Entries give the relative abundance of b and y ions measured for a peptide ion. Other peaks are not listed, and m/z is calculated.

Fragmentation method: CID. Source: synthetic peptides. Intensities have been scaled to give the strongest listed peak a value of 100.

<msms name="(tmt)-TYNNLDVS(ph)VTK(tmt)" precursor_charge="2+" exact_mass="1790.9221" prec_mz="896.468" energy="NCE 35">
<x>331.218 376.276 421.733 477.323 494.281 576.392 592.810 608.324 649.831 722.367 731.363 743.390 835.451 842.459 950.478 957.486 1049.547 1070.570 1184.613 1298.656 1315.613 1416.661 1461.719</x>
<height>6 23 1 23 23 28 4 7 5 10 40 14 17 28 100 6 25 1 4 4 2 5 12</height>
<annotation>"b1" "y1" "y5++" "y2" "b2" "y3" "y8++" "b3" "y9++" "b4" "y10++" "y4" "b5" "y5" "b6" "y6" "b7" "y7" "y8" "y9" "b9" "b10" "y10"</annotation>
</msms>

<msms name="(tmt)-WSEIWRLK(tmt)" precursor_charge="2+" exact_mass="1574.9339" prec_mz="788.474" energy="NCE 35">
<x>376.276 416.250 472.816 489.360 503.282 537.337 544.298 580.853 600.840 632.324 645.461 745.408 831.540 931.488 944.624 1073.667 1087.589 1160.699 1200.673</x>
<height>100 45 31 42 16 2 39 12 11 91 23 56 41 22 75 20 33 95 61</height>
<annotation>"y1" "b1" "y5++" "y2" "b2" "y6++" "b6++" "y7++" "b7++" "b3" "y3" "b4" "y4" "b5" "y5" "y6" "b6" "y7" "b7"</annotation>
</msms>

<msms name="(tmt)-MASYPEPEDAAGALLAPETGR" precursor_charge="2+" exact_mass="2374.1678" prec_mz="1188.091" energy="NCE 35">
<x>333.188 361.211 432.248 519.280 559.283 630.321 682.343 743.405 779.396 856.489 908.439 927.526 928.955 984.547 1005.491 1055.584 1126.621 1134.534 1241.648 1249.561 1320.598 1391.635 1448.656 1467.744 1519.694 1596.786 1632.778 1693.839 1745.862 1816.899 1856.902 1943.935</x>
<height>3 9 21 35 32 18 56 15 3 12 50 6 3 21 3 12 100 9 18 62 6 9 6 65 9 6 12 100 18 24 12 9</height>
<annotation>"y3" "b1" "b2" "b3" "y5" "y6" "b4" "y7" "b5" "y8" "b6" "y9" "y18++" "y10" "b7" "y11" "y12" "b8" "y13" "b9" "b10" "b11" "b12" "y15" "b13" "y16" "b14" "y17" "b15" "b16" "y18" "y19"</annotation>
</msms>

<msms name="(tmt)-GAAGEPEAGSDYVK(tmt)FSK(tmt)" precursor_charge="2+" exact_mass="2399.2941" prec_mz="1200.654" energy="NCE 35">
<x>358.229 376.276 429.266 463.308 486.287 610.376 615.330 712.383 744.927 780.445 841.425 844.967 893.493 895.970 912.462 958.014 967.634 969.484 986.525 1013.020 1022.044 1056.516 1057.562 1066.703 1171.543 1229.766 1334.606 1344.793 1431.825 1433.675 1488.846 1559.883 1688.926 1785.979 1790.932 1915.021 1938.001 1972.043</x>
<height>7 5 11 6 16 14 100 5 2 11 27 2 58 17 18 3 35 24 5 13 22 7 15 9 73 85 10 7 11 18 28 27 4 71 8 1 4 8</height>
<annotation>"b2" "y1" "b3" "y2" "b4" "y3" "b5" "b6" "y9++" "y10++" "b7" "y11++" "y12++" "b14++" "b8" "y13++" "y4" "b9" "y14++" "b16++" "y15++" "b10" "y16++" "y5" "b11" "y6" "b12" "y7" "y8" "b13" "y9" "y10" "y11" "y12" "b14" "y13" "b15" "y14"</annotation>
</msms>

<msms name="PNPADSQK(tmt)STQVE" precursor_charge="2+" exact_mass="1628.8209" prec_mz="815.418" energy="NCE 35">
<x>375.187 380.193 476.235 495.220 534.288 563.267 577.804 582.252 628.328 661.344 692.357 710.310 741.891 766.891 920.525 1048.584 1067.568 1135.616 1154.600 1250.643 1255.648 1418.732</x>
<height>2 1 2 13 6 1 8 2 6 2 32 100 40 9 9 2 10 18 3 5 5 6</height>
<annotation>"y3" "b4" "y4" "b5" "b8++" "y5" "b9++" "b6" "b10++" "y10++" "b11++" "b7" "b12++" "y12++" "y6" "y7" "b8" "y8" "b9" "y9" "b10" "y11"</annotation>
</msms>

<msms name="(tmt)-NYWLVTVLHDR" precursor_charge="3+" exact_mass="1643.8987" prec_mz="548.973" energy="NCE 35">
<x>175.119 214.106 270.648 290.146 320.182 344.213 370.706 420.240 427.205 476.782 507.276 540.289 569.822 639.357 651.354 678.387 693.356 735.901 740.405 806.440 839.473 905.508 952.557 1006.556 1105.624 1218.708</x>
<height>9 6 10 9 9 2 29 25 60 6 20 85 2 45 3 16 53 28 100 90 30 23 5 7 3 3</height>
<annotation>"y1" "y3++" "y4++" "y2" "y5++" "b1" "y6++" "y7++" "y3" "y8++" "b2" "y4" "y9++" "y5" "y10++" "b9++" "b3" "b10++" "y6" "b4" "y7" "b5" "y8" "b6" "b7" "b8"</annotation>
</msms>

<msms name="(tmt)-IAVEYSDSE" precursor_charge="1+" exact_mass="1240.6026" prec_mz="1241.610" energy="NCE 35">
<x>414.291 513.360 642.402 805.466 892.498 899.363 1007.525 1094.557</x>
<height>15 21 46 32 18 1 100 24</height>
<annotation>"b2" "b3" "b4" "b5" "b6" "y8" "b7" "b8"</annotation>
</msms>

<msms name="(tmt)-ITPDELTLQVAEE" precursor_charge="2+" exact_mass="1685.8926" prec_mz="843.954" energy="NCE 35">
<x>277.103 343.254 348.140 444.302 447.209 541.355 575.267 656.382 688.351 785.424 789.399 898.508 902.483 999.556 1031.526 1112.640 1240.699 1243.605 1339.767 1344.653 1410.804</x>
<height>5 13 13 13 18 5 46 21 15 18 21 36 10 31 5 100 51 10 41 10 23</height>
<annotation>"y2" "b1" "y3" "b2" "y4" "b3" "y5" "b4" "y6" "b5" "y7" "b6" "y8" "b7" "y9" "b8" "b9" "y11" "b10" "y12" "b11"</annotation>
</msms>

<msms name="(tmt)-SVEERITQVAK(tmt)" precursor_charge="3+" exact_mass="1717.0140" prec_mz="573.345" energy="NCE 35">
<x>188.642 317.202 376.276 388.247 415.732 416.271 447.313 472.274 522.798 545.313 546.381 586.827 636.361 651.883 671.880 674.440 701.417 775.488 888.572 1044.589 1172.647 1271.716 1342.753</x>
<height>1 6 17 3 16 18 47 2 33 71 47 100 6 9 12 28 16 14 10 1 1 1 1</height>
<annotation>"y1++" "b1" "y1" "y5++" "b5++" "b2" "y2" "b6++" "b7++" "b3" "y3" "b8++" "b9++" "y9++" "b10++" "y4" "y10++" "y5" "y6" "b7" "b8" "b9" "b10"</annotation>
</msms>

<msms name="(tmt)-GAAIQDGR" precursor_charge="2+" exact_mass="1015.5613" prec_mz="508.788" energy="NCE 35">
<x>175.119 232.140 287.192 330.177 347.167 358.229 429.266 475.226 542.350 588.310 659.347 670.409 730.384 785.435 842.457</x>
<height>6 62 3 3 1 4 8 4 10 3 3 7 1 100 7</height>
<annotation>"y1" "y2" "b1" "y6++" "y3" "b2" "b3" "y4" "b4" "y5" "y6" "b5" "y7" "b6" "b7"</annotation>
</msms>

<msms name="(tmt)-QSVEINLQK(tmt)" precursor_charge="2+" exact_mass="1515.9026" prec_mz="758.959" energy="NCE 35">
<x>358.229 376.276 445.261 487.298 504.334 544.329 617.418 673.372 731.461 786.456 844.545 900.499 973.588 1013.583 1072.656 1141.641 1159.688</x>
<height>40 44 33 12 36 32 29 98 66 42 66 44 67 37 31 41 100</height>
<annotation>"b1" "y1" "b2" "y6++" "y2" "b3" "y3" "b4" "y4" "b5" "y5" "b6" "y6" "b7" "y7" "b8" "y8"</annotation>
</msms>

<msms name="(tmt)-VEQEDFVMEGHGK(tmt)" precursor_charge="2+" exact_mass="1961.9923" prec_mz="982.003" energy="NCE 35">
<x>329.239 376.276 433.297 458.281 570.356 586.340 624.816 627.378 689.337 715.382 753.366 756.420 765.858 794.369 830.409 887.461 986.529 1076.546 1133.598 1207.587 1248.624 1336.629 1377.667 1393.651 1505.726 1530.710 1587.731 1634.768</x>
<height>9 7 28 16 7 8 1 46 1 12 4 12 1 5 100 32 3 23 58 11 13 23 8 7 5 7 4 7</height>
<annotation>"b1" "y1" "y2" "b2" "y3" "b3" "y9++" "y4" "y10++" "b4" "y11++" "y5" "b11++" "b12++" "b5" "y6" "y7" "b7" "y8" "b8" "y9" "b9" "y10" "b10" "y11" "b11" "b12" "y12"</annotation>
</msms>

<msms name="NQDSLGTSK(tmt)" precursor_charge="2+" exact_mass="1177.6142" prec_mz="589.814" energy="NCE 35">
<x>243.109 358.136 376.276 445.168 463.308 558.252 564.355 621.377 716.321 734.461 821.493 936.520</x>
<height>2 2 7 2 8 100 7 13 2 3 2 2</height>
<annotation>"b2" "b3" "y1" "b4" "y2" "b5" "y3" "y4" "b7" "y5" "y6" "y7"</annotation>
</msms>

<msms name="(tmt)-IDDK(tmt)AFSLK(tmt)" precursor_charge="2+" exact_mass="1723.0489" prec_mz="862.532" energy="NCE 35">
<x>343.254 376.276 458.281 489.360 501.305 573.308 574.839 576.392 618.355 633.895 674.897 691.408 723.460 794.497 930.566 1001.603 1148.672 1151.755 1235.704 1266.782 1348.788 1381.809</x>
<height>5 18 23 7 3 47 10 100 5 60 4 14 15 15 10 10 12 50 6 21 9 10</height>
<annotation>"b1" "y1" "b2" "y2" "b5++" "b3" "b6++" "y3" "b7++" "y7++" "b8++" "y8++" "y4" "y5" "b4" "b5" "b6" "y6" "b7" "y7" "b8" "y8"</annotation>
</msms>